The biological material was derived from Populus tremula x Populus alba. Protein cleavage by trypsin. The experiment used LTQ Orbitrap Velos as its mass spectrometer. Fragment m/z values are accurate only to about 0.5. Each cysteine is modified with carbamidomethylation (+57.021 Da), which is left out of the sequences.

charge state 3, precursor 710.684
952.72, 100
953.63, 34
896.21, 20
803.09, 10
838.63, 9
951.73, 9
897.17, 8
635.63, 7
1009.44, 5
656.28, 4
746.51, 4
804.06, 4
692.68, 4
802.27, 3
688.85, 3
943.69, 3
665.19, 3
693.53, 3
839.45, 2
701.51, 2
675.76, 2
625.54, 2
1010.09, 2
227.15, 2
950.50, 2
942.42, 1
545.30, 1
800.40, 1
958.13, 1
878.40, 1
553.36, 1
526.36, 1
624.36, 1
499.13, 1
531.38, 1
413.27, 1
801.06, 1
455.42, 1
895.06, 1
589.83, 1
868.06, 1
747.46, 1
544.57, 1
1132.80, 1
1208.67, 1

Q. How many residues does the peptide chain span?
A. Peptide length = 19 residues.

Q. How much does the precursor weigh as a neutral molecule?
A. First m/z − 1.00728, then × 3: 2129.030 Da.

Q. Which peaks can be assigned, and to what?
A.
y8+ 802.27
y12++ 688.85
y13++ 746.51
y14++ 803.09
y15++ 838.63
y16++ 896.21
y17++ 952.72
y17+++ 635.63
y18++ 1009.44
b11++ 665.19

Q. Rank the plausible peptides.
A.
* IILDALDECERSPSPGETK | very high

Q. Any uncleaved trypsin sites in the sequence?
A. The number of missed sites is 1: after R11.

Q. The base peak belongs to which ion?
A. m/z 952.72, ion y17++, the last 17 residues (LDALDECERSPSPGETK), charge 2+.

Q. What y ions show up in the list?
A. y8, y12, y13, y14, y15, y16, y17 and y18.